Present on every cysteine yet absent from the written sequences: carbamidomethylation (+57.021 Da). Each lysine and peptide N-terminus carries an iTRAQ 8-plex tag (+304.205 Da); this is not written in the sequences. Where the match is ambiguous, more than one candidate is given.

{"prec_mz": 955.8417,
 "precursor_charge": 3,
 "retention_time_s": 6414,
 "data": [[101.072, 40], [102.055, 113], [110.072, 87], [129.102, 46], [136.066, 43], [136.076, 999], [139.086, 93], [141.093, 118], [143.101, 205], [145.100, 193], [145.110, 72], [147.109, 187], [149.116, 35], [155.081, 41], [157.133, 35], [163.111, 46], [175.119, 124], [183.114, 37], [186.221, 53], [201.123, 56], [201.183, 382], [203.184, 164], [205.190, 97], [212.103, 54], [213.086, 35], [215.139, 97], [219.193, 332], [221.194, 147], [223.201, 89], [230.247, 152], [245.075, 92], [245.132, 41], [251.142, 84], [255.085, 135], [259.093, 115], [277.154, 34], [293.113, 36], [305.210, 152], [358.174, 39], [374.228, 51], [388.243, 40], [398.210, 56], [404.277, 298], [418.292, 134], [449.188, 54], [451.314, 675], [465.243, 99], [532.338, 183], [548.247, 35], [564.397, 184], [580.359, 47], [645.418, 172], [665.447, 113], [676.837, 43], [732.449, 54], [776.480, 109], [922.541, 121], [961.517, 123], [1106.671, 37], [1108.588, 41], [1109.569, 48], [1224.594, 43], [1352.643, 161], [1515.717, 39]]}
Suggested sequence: VQLSNDFDEYIMAIEQTIK (prob. 99%)
Mods: only the fixed ones
Precursor mass error: -2.0 ppm
Intensity explained: 51%
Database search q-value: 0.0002
Protein's organism: Homo sapiens
Order not shown by the fragments: N5-D6, D8-E9, I11-M12, A13-I14, E15-Q16
Assigned peaks: 136.076: imm(Y); 451.314: y1; 404.277: b1; 564.397: y2; 532.338: b2; 645.418: b3; 1352.643: b9; 305.210: cleaved tag; 961.517: b6; 922.541: y5; 102.055: imm(E); 665.447: y3; 776.480: y4-NH3; 215.139: int. TI; 245.075: int. DE; 201.123: int. LS; 732.449: b4; 1108.588: b7; 245.132: int. IM; 388.243: y4-H2O(2+); 101.072: imm(Q); 1515.717: b10; 1106.671: y7; 293.113: int. EY; 277.154: int. YI

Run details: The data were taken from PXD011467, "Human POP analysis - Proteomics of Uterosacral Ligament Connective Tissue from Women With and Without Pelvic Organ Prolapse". The biological source of the sample is Homo sapiens. Experimental condition: material: uterosacral ligament connective tissue. Digestion of the proteins employed trypsin. The measurements were made on Q Exactive.